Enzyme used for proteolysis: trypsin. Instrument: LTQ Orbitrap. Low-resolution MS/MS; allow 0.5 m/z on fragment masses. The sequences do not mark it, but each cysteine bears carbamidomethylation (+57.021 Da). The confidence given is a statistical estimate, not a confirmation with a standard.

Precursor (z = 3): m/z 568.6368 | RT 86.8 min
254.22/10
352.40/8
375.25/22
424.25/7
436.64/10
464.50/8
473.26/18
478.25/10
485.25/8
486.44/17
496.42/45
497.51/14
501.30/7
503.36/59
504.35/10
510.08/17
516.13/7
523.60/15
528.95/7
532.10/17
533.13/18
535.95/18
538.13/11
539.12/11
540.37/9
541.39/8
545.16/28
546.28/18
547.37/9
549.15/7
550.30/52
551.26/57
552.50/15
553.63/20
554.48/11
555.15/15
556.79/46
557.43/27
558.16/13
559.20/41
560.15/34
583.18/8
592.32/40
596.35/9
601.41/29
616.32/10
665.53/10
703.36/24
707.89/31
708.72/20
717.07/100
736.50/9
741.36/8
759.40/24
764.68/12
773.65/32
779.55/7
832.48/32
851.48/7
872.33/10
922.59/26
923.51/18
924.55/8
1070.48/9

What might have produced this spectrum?
ASLPINYIESLQNNK
Reliability: firm

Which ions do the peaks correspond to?
375.25 is y3; 503.36 is y4; 616.32 is y5; 703.36 is y6; 352.40 is y6++; 832.48 is y7; 473.26 is y8++; 555.15 is y9++; 717.07 is y12++; 773.65 is y13++; 596.35 is b6; 759.40 is b7; 501.30 is b9++; 601.41 is b11++; 665.53 is b12++; 779.55 is b14++; 485.25 is y4-H2O; 254.22 is b3-H2O; 535.95 is b10-H2O++; 592.32 is b11-H2O++; 504.35 is y4 isotope

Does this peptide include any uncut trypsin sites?
Missed sites: 0.